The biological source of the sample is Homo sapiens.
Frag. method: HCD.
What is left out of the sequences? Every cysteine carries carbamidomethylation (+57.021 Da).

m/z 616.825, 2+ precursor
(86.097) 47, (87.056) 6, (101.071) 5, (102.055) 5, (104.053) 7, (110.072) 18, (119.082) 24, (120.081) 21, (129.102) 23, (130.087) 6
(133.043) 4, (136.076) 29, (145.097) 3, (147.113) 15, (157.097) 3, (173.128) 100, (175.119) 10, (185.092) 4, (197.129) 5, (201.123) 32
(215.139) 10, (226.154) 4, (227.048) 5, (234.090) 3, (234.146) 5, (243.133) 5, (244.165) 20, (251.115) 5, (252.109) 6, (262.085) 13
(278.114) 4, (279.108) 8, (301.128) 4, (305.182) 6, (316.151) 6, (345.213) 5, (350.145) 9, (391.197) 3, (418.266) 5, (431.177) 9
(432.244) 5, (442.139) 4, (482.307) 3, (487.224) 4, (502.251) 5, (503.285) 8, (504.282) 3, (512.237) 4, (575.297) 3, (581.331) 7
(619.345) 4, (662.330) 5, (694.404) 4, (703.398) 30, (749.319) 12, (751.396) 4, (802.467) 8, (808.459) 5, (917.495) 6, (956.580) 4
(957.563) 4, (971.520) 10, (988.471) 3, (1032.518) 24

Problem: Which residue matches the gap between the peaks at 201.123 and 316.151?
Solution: Observed 115.028, residue mass 115.027, matched to aspartate (D).

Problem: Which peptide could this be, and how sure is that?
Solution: SLDDVSLASTPK
Confidence in the match: 0.99

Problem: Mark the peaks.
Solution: 86.097 = imm L/I, 129.102 = y1-18, 130.087 = y1-17, 147.113 = y1, 173.128 = a2, 201.123 = b2, 226.154 = y2-18, 244.165 = y2, 316.151 = b3, 345.213 = y3, 431.177 = b4, 432.244 = y4, 503.285 = y5, 512.237 = b5-18, 703.398 = y7, 802.467 = y8, 917.495 = y9, 1032.518 = y10

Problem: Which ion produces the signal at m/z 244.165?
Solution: At m/z 244.165: y2, corresponding to the last 2 residues (PK), charge 1+.

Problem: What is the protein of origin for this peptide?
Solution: Nucleoprotein TPR (TPR, P12270), residues 632 to 643.

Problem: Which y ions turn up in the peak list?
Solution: y1, y2, y3, y4, y5, y7, y8, y9 and y10.

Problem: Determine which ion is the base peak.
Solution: m/z 173.128 is assigned as a2, that is, the first 2 residues (SL), charge 1+, minus CO.